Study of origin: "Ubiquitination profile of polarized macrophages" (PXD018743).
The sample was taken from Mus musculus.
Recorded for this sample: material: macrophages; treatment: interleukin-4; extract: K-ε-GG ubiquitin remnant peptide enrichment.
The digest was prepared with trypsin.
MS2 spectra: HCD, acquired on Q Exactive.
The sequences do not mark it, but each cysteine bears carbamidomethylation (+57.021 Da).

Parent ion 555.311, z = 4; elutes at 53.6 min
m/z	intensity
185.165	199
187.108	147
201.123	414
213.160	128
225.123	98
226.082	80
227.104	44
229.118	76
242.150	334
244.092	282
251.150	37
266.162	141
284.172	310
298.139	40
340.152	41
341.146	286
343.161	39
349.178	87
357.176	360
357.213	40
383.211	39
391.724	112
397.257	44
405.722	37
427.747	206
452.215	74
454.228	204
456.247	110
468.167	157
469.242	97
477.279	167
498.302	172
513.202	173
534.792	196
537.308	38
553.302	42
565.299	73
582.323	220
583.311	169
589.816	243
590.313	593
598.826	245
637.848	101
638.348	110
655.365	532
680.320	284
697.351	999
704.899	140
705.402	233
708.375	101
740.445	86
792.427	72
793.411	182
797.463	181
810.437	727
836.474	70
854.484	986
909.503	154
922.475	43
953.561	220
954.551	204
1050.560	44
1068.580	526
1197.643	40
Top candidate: DLKPENIVLQDVGGK[GG]TIHK (confident)
Mods: a diglycine remnant of ubiquitin on K15 | Molecular formula: C97H164N28O31 | Protein match: Inhibitor of nuclear factor kappa-B kinase subunit alpha (Chuk, Q60680) | Residues: 144-162 | Organism: Mus musculus | Observed mass: 2217.215 Da | Order taken from the database: D1-L2, P4-E5, H18-K19
What each peak is: b6 = 697.35; y7 = 854.48; b7 = 810.44; y10-NH3++ = 590.31; y11++ = 655.37; y9 = 1068.58; a2 = 201.12; int ENI = 357.18; int LQ = 242.15; y2 = 284.17; int PEN = 341.15; b6-NH3 = 680.32; int EN = 244.09; y10++ = 598.83; y10-H2O++ = 589.82; y12++ 13C = 705.40; y8 = 953.56; y7++ = 427.75; int PENI = 454.23; int IV-CO = 185.17; y9++ = 534.79; b7-NH3 = 793.41; y6 = 797.46; y4 = 498.30; b5 = 583.31; y8++ = 477.28; b8 = 909.50; y2-H2O = 266.16; y12++ = 704.90; int IV = 213.16; int ENIV = 456.25; int KPEN = 469.24; b6++ = 349.18; y5 = 740.45; int EN-H2O = 226.08; b2 = 229.12; b5-H2O = 565.30; b7-H2O = 792.43; y7-H2O = 836.47; y3 = 397.26; int PE = 227.10; y9-H2O = 1050.56; int PENIV = 553.30; b3 = 357.21; int QDV = 343.16; int IH = 251.15; b7++ = 405.72